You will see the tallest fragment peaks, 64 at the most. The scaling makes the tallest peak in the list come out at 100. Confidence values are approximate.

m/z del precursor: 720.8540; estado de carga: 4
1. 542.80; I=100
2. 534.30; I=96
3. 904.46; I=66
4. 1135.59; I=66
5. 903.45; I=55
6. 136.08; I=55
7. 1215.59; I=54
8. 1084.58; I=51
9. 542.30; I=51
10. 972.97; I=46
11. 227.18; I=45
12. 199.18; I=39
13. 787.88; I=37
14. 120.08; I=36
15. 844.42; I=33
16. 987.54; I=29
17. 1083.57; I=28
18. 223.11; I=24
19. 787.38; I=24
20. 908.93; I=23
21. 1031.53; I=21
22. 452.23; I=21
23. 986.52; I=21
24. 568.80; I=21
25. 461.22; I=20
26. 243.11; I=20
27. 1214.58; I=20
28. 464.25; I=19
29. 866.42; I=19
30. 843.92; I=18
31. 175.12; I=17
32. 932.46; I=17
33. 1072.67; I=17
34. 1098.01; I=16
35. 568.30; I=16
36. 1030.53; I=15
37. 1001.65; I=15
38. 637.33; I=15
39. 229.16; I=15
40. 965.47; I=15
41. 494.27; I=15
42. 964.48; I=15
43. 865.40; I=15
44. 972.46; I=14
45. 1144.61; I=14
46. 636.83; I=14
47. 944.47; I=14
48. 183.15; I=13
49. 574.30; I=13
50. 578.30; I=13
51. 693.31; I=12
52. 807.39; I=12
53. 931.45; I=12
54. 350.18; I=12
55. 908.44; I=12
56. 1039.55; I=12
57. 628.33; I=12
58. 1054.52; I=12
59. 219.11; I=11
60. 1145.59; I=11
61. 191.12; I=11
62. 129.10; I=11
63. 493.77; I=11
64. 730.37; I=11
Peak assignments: 175.12 = y1 +R, 534.30 = y4 +PVY, 1135.59 = y9, 568.30 = y9^2+, 636.83 = y10^2+ +H, 787.38 = y13^2+ +DAD, 843.92 = y14^2+ +L, 908.44 = y15^2+ +E, 972.46 = y17^2+ +GA, 807.39 = y21^3+, 219.11 = b2 +FA, 461.22 = b4 +NQ, 574.30 = b5 +I, 964.48 = y7-NH3, 191.12 = a2, 120.08 = immonium F, 136.08 = immonium Y, 637.33 = y10^2+ 13C, 787.88 = y13^2+ 13C, 844.42 = y14^2+ 13C
Match: FANQILSYGAELDADHPGFK[+57.0215]DPVYR (35%)
Precursor neutral mass: 2879.387 Da

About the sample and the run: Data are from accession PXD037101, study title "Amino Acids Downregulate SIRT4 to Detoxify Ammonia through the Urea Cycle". Source species: Mus musculus. The study asks how amino acids regulate ammonia removal and shows that SIRT4 removes lysine carbamylation from ornithine transcarbamylase (OTC K307) to inactivate it. These two runs are carbamyl-lysine-enriched peptide analyses of mouse liver, used to screen for carbamylated proteins. Recorded for this sample: material: liver; extract: carbamyl-lysine peptide immunoenrichment. The sample was digested using trypsin. Data were collected with HCD fragmentation on Orbitrap Fusion Lumos.